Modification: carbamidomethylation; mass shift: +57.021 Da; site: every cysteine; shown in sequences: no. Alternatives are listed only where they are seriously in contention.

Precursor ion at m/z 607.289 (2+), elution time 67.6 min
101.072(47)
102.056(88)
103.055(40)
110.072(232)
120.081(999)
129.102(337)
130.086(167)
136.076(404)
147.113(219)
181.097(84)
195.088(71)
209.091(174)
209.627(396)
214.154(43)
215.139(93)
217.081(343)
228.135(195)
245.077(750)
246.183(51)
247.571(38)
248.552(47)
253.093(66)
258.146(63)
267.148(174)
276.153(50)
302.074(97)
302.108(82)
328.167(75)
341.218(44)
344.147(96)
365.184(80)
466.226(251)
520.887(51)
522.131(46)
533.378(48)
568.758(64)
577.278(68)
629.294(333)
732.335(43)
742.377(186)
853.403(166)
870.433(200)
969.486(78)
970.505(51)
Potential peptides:
- DEVQIYTW[+31.9898]K - 90%
Modified residues: dioxidation on W8
Elemental formula: C55H80N12O19
Theoretical neutral mass: 1212.5663 Da
Matched intensity: 55%
Neutral mass: 1212.563 Da
Residues the ladder does not order: D1-E2
Ion assignments: immonium Q = 101.07; immonium E = 102.06; y1-H2O = 129.10; y1-NH3 = 130.09; immonium Y = 136.08; y1 = 147.11; a2 = 217.08; int. VQ = 228.14; b2 = 245.08; int. VQI = 341.22; b3 = 344.15; y2 = 365.18; y3 = 466.23; y4 = 629.29; y5 = 742.38; y6-NH3 = 853.40; y6 = 870.43; y7 = 969.49

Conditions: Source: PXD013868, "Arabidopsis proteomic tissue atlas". Sample species: Arabidopsis thaliana. Sample details: strain: Columbia-0; genotype: wild type. Cleaved with trypsin. Note that the data were acquired on Q Exactive HF with HCD fragmentation.